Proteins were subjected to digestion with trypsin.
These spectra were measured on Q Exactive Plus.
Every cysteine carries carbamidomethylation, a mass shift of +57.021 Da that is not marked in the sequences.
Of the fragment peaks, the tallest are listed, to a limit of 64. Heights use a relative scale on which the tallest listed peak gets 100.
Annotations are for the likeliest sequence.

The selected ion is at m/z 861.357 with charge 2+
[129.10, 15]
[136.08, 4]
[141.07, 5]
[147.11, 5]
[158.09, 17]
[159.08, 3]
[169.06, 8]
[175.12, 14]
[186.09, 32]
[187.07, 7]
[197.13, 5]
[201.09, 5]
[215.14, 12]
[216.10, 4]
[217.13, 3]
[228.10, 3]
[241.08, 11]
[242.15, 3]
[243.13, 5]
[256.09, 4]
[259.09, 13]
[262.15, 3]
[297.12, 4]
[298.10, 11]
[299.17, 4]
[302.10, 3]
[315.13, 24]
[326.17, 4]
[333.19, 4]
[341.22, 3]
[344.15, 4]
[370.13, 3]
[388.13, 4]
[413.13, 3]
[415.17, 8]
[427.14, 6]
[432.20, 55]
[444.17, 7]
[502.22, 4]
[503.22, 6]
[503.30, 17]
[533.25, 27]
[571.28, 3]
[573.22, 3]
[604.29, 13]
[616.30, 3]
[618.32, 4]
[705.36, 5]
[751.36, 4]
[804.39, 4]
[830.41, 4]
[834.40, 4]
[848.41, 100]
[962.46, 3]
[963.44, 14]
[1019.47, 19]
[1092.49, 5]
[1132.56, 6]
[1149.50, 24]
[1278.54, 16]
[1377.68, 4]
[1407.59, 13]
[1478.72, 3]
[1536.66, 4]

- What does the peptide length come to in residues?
  Peptide length = 15 residues.

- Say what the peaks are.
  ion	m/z
y1 +R	175.12
y3 +PC	432.20
y4 +T	533.25
y5 +A	604.29
y7 +PF	848.41
y8 +D	963.44
y10 +GE	1149.50
y11 +E	1278.54
y12 +E	1407.59
b2 +NA	186.09
b3 +E	315.13
b4 +E	444.17
y3-17	415.17
b2-17	169.06
b3-18	297.12
b3-17	298.10
b4-17	427.14
a2	158.09
int EG-28	159.08
int EG	187.07
int AE	201.09
int EE-18	241.08
int EE	259.09
int GED	302.10
int EEE-18	370.13
int EEE	388.13

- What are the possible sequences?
  NAEEEGEDPFATPCR, 0.99

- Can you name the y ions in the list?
  y1, y3, y4, y5, y7, y8, y10, y11 and y12.

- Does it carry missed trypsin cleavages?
  No, none.

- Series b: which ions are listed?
  b2, b3 and b4.

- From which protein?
  GAE domain-containing protein (PHATR_13511, B5Y3G8), residues 209 to 223.